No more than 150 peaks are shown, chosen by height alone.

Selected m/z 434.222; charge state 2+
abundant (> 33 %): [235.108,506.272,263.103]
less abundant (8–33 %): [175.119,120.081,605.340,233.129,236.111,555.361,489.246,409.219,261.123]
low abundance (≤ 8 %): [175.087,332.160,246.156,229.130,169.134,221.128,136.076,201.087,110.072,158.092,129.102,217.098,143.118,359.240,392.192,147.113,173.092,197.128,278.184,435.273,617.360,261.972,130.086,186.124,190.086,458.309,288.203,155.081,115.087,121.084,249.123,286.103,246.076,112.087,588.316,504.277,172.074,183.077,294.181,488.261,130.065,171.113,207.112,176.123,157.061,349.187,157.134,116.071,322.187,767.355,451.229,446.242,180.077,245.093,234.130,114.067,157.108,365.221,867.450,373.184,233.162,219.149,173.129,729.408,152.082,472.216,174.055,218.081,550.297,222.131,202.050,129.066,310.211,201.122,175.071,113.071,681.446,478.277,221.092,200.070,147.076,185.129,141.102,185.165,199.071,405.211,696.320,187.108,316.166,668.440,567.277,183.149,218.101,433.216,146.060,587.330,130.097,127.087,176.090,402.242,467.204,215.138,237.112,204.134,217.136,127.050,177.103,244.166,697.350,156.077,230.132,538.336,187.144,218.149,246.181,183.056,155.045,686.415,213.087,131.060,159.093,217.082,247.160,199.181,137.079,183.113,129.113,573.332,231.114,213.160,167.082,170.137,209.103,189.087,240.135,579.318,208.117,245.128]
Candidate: DFVPYAR
Conf.: 99%
Lower-ranked matches: none
Mods: none
Molecular formula: C41H58N10O11
Bonds covered: 5 of 6
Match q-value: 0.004
Order not shown by the fragments: D1-F2
Annotated peaks:
| m/z | ion |
|---|---|
| 175.12 | y1 |
| 246.16 | y2 |
| 409.22 | y3 |
| 506.27 | y4 |
| 605.34 | y5 |
| 263.10 | b2 |
| 157.11 | y1-H2O |
| 158.09 | y1-NH3 |
| 229.13 | y2-NH3 |
| 392.19 | y3-NH3 |
| 488.26 | y4-H2O |
| 489.25 | y4-NH3 |
| 245.13 | y4-NH3²⁺ |
| 588.32 | y5-NH3 |
| 245.09 | b2-H2O |
| 235.11 | a2 |
| 169.13 | internal-VP-CO |
| 197.13 | internal-VP |
| 233.13 | internal-PY-CO |
| 261.12 | internal-PY |
| 332.16 | internal-PYA |
| 112.09 | Imm-R-NH3 |
| 120.08 | Imm-F |
| 129.11 | Imm-R |
| 136.08 | Imm-Y |
| 121.08 | Imm-F isotope |
| 137.08 | Imm-Y isotope |
| 170.14 | internal-VP-CO isotope |
| 176.12 | y1 isotope |
| 230.13 | y2-NH3 isotope |
| 234.13 | internal-PY-CO isotope |
| 236.11 | a2 isotope |
| 237.11 | a2 2nd isotope |
| 247.16 | y2 isotope |

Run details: Species in the dataset: Spodoptera frugiperda and Trichoplusia ni. Experimental condition: strain: Sf21; material: cells; extract: tryptic peptides, high pH reversed-phase prefractionated; method: MaxQuant Andromeda peak list, HCD FTMS. Digest: trypsin. Processing: isotope clusters collapsed and converted to charge 1; other peaks left as measured.